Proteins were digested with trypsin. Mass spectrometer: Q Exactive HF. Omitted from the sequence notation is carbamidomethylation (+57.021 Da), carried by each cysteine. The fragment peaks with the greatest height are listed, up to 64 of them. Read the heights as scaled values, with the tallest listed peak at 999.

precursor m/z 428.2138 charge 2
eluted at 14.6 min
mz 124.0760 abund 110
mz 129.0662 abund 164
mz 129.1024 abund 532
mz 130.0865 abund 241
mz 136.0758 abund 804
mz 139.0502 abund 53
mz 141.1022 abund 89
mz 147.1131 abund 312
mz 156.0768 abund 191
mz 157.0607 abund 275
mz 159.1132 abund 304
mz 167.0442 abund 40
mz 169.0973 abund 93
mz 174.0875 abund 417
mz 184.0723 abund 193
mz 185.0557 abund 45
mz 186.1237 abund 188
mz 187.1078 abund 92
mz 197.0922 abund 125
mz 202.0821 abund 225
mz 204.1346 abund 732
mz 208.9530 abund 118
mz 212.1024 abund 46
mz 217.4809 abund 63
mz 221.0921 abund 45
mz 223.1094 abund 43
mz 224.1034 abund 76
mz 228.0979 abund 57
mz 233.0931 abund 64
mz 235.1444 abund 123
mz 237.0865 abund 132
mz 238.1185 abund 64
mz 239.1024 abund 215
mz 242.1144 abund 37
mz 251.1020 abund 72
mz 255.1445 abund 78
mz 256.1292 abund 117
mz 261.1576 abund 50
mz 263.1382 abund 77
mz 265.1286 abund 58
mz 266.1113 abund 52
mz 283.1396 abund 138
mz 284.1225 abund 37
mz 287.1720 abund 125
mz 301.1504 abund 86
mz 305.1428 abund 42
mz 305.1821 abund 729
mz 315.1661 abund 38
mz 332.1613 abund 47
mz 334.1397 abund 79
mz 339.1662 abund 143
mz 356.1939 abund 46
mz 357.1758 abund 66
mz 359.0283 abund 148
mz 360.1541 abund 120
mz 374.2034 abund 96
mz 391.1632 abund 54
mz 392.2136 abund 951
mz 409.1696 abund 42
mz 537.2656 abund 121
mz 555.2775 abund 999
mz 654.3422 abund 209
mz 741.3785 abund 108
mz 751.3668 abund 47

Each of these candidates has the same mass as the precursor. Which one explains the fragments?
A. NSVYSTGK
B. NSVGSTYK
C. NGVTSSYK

A fits best. Matches (b and y ions) = 9 for A, 6 for B and 2 for C.

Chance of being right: 99%
Fragment matches: {"y1-H2O": 129.1024, "y1-NH3": 130.0865, "imm. Y": 136.0758, "y1": 147.1131, "a2": 174.0875, "b2-H2O": 184.0723, "b2-NH3": 185.0557, "y2-H2O": 186.1237, "y2-NH3": 187.1078, "b2": 202.0821, "y2": 204.1346, "int(YS-CO)": 223.1094, "int(YS-H2O)": 233.0931, "int(VY-CO)": 235.1444, "int(YS)": 251.1020, "int(VY)": 263.1382, "b3-H2O": 283.1396, "b3-NH3": 284.1225, "y3-H2O": 287.1720, "b3": 301.1504, "y3": 305.1821, "y4-H2O": 374.2034, "y4": 392.2136, "int(YSTG)": 409.1696, "y5-H2O": 537.2656, "y5": 555.2775, "y6": 654.3422, "y7": 741.3785}